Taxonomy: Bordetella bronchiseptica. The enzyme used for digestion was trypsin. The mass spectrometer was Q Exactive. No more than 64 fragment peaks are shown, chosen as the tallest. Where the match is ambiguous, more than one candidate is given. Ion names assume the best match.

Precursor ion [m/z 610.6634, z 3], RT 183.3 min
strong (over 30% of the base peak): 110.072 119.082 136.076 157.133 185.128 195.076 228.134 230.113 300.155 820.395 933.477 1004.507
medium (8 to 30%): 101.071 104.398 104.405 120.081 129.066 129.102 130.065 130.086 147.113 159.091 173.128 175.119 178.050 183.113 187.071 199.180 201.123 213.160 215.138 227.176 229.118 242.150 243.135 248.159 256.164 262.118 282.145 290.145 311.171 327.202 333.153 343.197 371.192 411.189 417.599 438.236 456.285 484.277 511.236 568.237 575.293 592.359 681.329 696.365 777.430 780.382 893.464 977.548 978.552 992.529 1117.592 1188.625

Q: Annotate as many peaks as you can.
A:
  147.113 y1 +K
  438.236 y4 +GAY
  575.293 y5 +H
  820.395 y8 +GTS
  933.477 y9 +I
  1004.507 y10 +A
  1117.592 y11 +I
  1188.625 y12 +A
  230.113 b2 +TQ
  343.197 b3 +L
  129.102 y1-H2O
  130.086 y1-NH3
  696.365 b7-NH3
  242.150 internal AIG
  256.164 internal ALA
  300.155 internal LDA
  371.192 internal DALA
  101.071 Imm-Q
  110.072 Imm-H
  136.076 Imm-Y

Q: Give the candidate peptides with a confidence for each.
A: TQLDALAIAIGTSHGAYK [near certain]

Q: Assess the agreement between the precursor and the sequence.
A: Theoretical m/z = 610.6634, thus error = 0.0 ppm.

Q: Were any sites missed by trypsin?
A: Missed sites: 0.

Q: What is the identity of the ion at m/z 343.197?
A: The annotation at m/z 343.197 is b3, which stands for the first 3 residues (TQL), charge 1+.

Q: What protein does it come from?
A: Fructose-1,6-bisphosphate aldolase (fba, A0ABR4R8W4), residues 185 to 202.